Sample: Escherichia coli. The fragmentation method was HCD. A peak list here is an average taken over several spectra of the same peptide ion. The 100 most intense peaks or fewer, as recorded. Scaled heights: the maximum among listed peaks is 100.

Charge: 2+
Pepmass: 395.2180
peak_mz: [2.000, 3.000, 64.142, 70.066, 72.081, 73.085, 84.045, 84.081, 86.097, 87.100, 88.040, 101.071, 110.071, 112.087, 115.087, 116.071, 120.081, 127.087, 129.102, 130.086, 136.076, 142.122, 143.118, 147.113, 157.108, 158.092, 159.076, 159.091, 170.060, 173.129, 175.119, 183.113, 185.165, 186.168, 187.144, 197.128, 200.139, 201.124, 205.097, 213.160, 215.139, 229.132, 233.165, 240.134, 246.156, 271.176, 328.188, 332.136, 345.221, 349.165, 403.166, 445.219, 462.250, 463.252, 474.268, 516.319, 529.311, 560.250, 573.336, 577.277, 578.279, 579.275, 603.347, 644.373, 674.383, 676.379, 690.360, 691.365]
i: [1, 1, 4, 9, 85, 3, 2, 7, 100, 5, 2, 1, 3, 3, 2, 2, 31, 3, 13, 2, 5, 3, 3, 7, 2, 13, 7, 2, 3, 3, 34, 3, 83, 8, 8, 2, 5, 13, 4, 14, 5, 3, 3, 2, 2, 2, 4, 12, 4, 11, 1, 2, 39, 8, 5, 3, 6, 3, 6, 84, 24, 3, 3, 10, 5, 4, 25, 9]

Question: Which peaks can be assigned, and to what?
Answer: y1 175.119 | y2 246.156 | y3 349.165 | y4 462.250 | y5 577.277 | y6 690.360 | b2 213.160 | b3 328.188 | y1-H2O 157.108 | y1-NH3 158.092 | y2-NH3 229.132 | y3-NH3 332.136 | y4-NH3 445.219 | y5-NH3 560.250 | a2 185.165 | internal-DICA 403.166 | imm. V 72.081 | imm. L/I 86.097 | imm. D 88.040 | imm. R-NH3 112.087 | imm. V isotope 73.085 | imm. L/I isotope 87.100 | a2 isotope 186.168 | y4 isotope 463.252 | y5 isotope 578.279 | y5 2nd isotope 579.275 | y6 isotope 691.365

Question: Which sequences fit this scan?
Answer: VLDICAR [high, 99%]

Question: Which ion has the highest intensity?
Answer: m/z: 86.097 | Ion: imm. L/I | Description: the immonium ion of leucine or isoleucine

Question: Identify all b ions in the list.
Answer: b2 and b3.